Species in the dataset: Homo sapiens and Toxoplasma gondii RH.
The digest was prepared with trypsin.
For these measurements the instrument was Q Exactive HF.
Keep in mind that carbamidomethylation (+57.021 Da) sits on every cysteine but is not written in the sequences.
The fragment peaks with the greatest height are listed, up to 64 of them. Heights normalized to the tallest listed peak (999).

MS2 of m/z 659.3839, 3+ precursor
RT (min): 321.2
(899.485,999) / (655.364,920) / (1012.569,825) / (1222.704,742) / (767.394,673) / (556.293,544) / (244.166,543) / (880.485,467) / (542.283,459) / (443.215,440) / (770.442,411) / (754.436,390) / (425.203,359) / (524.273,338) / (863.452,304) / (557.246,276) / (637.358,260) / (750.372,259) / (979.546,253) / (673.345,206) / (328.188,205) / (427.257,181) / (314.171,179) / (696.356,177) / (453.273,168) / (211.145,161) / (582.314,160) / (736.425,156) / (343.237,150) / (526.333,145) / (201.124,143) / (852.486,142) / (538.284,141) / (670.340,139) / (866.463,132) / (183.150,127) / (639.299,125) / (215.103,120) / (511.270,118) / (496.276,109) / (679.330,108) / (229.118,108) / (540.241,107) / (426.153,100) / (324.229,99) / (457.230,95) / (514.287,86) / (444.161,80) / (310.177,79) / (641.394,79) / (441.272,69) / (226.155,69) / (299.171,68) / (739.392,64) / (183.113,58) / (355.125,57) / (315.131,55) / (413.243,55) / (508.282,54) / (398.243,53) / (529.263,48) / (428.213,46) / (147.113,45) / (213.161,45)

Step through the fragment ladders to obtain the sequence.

For the precursor at m/z 659.3839 in charge state 3+, the neutral mass is 1975.130 Da.

y ladder, starting at 19.018 for water plus a proton, read from the C-terminus:
y1 147.113: +128.095 = K
y2 244.166: +97.053 = P
y3 343.237: +99.071 = V
y 641.394: +298.157 = an open gap
y 770.442: +129.048 = E
y 899.485: +129.043 = E
y 1012.569: +113.084 = L/I
y 1222.704: +210.135 = maybe L/I + P; order not shown
Whole peptide (MH+) minus the last y ion: 753.43 = an open gap

b series, N-terminal end first, starting from the mass of a proton (1.007):
b2 229.118: +228.111 = maybe D + L/I, or E + V, or M + P; order not shown
b3 328.188: +99.070 = V
b4 443.215: +115.027 = D
b5 542.283: +99.068 = V
b6 655.364: +113.081 = L/I
b7 754.436: +99.072 = V

These steps get as far as [gap 228.111]VDVLV[gap 210.135]LEE[gap 298.157]VPK, leaving the gaps open. Mass does not tell L from I, so L stands for either.

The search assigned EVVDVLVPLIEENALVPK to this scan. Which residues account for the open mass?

EV accounts for the 228.111 gap (calc. 228.111).
PL accounts for the 210.135 gap (calc. 210.137).
NAL accounts for the 298.157 gap (calc. 298.164).
Total: 1975.124 Da calculated, 1975.130 Da from the precursor.

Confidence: confident, 99%
Fragment annotation: 147.113 is y1+, 244.166 is y2+, 343.237 is y3+, 641.394 is y6+, 770.442 is y7+, 899.485 is y8+, 1012.569 is y9+, 1222.704 is y11+, 229.118 is b2+, 328.188 is b3+, 443.215 is b4+, 542.283 is b5+, 655.364 is b6+, 754.436 is b7+, 226.155 is y2-H2O+, 310.177 is b3-H2O+, 425.203 is b4-H2O+, 524.273 is b5-H2O+, 637.358 is b6-H2O+, 736.425 is b7-H2O+, 201.124 is a2+, 514.287 is a5+, 183.150 is int(PL-CO), 211.145 is int(PL), 213.161 is int(VL), 215.103 is int(VD), 299.171 is int(NAL), 314.171 is int(VVD), 315.131 is int(ENA), 324.229 is int(PLI), 398.243 is int(NALV), 413.243 is int(VVDV), 427.257 is int(VDVL), 428.213 is int(ENAL), 453.273 is int(PLIE), 582.314 is int(PLIEE), 696.356 is int(PLIEEN)